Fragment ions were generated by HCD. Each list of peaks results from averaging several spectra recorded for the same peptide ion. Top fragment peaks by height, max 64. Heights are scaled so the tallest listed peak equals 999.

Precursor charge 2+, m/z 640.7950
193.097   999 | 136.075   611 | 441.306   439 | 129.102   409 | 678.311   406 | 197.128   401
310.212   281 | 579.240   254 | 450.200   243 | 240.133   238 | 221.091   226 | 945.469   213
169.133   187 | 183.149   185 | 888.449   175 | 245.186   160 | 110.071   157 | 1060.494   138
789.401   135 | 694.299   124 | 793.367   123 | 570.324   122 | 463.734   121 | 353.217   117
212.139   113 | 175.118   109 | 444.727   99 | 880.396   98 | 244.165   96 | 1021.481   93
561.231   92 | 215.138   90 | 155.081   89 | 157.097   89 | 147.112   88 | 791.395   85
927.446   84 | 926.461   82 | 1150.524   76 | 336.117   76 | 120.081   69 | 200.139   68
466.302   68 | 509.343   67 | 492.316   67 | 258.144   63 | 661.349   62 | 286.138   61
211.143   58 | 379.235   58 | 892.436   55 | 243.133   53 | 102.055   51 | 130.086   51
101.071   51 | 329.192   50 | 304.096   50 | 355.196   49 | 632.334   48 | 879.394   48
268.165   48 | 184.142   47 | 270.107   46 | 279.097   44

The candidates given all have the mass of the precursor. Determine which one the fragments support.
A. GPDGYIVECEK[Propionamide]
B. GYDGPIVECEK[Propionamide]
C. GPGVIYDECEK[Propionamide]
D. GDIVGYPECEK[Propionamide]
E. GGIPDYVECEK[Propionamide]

GYDGPIVECEK[Propionamide], listed as B. A count of matched b and y ions gives 6 for A, 10 for B, 3 for C, 3 for D and 3 for E.

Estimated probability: 0.99
What each peak is: y3 450.200 | y4 579.240 | y5 678.311 | y6 791.395 | y7 888.449 | y7²⁺ 444.727 | y8 945.469 | y9 1060.494 | b2 221.091 | b3 336.117 | y1-H2O 200.139 | y4-H2O 561.231 | a2 193.097 | internal GP 155.081 | internal PI-CO 183.149 | internal PI 211.143 | internal GPI 268.165 | internal DGP 270.107 | internal YD 279.097 | internal PIV 310.212 | E immonium 102.055 | Y immonium 136.075